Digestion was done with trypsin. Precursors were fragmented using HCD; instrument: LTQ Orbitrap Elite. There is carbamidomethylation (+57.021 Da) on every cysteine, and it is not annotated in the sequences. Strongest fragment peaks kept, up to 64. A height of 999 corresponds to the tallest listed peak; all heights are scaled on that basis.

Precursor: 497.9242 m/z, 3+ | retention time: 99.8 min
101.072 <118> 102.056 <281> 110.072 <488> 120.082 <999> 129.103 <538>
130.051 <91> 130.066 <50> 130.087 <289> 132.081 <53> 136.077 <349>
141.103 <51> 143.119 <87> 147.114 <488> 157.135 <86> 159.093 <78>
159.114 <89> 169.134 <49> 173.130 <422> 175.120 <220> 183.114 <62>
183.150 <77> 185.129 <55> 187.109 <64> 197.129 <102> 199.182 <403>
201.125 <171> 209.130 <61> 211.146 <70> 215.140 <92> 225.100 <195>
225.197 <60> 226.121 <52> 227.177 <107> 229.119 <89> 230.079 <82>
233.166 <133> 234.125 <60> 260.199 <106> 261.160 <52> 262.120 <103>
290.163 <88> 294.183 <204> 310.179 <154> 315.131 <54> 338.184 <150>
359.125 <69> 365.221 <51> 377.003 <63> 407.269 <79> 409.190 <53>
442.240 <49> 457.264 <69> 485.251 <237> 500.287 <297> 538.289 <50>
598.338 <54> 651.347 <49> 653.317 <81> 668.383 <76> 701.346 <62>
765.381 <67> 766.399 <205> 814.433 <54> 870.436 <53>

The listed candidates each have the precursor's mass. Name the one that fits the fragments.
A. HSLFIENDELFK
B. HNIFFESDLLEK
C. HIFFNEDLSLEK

Answer: A
Matched b and y ions: 8 for A, 1 for B and 1 for C.

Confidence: 0.99
Labelled peaks: y1 = 147.114; y2 = 294.183; y3 = 407.269; y6 = 765.381; b2 = 225.100; b3 = 338.184; b4 = 485.251; b5 = 598.338; y1-H2O = 129.103; y1-NH3 = 130.087; b4-H2O++ = 234.125; int(END) = 359.125; imm(E) = 102.056; imm(H) = 110.072; imm(F) = 120.082